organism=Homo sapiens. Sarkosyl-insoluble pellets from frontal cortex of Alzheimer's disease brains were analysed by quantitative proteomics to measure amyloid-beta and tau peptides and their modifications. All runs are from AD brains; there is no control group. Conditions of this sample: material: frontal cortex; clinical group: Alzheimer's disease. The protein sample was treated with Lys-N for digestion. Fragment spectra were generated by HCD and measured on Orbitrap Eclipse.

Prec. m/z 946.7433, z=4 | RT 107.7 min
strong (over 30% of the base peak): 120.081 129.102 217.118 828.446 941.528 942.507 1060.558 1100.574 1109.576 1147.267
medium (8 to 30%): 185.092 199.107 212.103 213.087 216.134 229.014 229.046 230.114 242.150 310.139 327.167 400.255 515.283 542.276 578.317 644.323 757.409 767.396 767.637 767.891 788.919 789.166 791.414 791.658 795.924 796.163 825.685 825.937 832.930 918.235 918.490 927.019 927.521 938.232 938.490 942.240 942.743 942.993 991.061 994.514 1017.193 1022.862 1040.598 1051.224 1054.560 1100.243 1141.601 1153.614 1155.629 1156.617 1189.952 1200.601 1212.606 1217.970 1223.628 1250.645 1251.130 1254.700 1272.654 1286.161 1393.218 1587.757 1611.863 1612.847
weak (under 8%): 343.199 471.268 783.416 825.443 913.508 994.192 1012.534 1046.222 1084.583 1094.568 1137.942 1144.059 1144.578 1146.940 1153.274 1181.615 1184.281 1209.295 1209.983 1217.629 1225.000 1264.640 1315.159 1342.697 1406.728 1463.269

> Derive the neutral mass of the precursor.
Take the m/z, subtract 1.00728, multiply what remains by 4, and you get 3782.944 Da.

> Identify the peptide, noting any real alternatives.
{"KSLADELALVDVLEDKLKGEMMDLQHGSLFLQTP": "near certain"}

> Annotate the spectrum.
217.118 -> y2+, 1144.578 -> y20++, 1315.159 -> y23++, 216.134 -> b2+, 400.255 -> b4+, 515.283 -> b5+, 644.323 -> b6+, 757.409 -> b7+, 828.446 -> b8+, 941.528 -> b9+, 471.268 -> b9++, 1040.598 -> b10+, 1155.629 -> b11+, 578.317 -> b11++, 1254.700 -> b12+, 1611.863 -> b15+, 927.019 -> b17++, 991.061 -> b18++, 1272.654 -> b23++, 1393.218 -> b25++, 1022.862 -> b28+++, 1060.558 -> b29+++, 1109.576 -> b30+++, 1147.267 -> b31+++, 1189.952 -> b32+++, 1223.628 -> b33+++, 327.167 -> y3-H2O+, 1200.601 -> y21-NH3++, 199.107 -> b2-NH3+, 918.490 -> b17-NH3++, 942.240 -> precursor-H2O++++, 212.103 -> int QT-H2O, 230.114 -> int QT, 242.150 -> int LQ, 343.199 -> int LQT, 120.081 -> F immonium, 927.521 -> b17++ isotope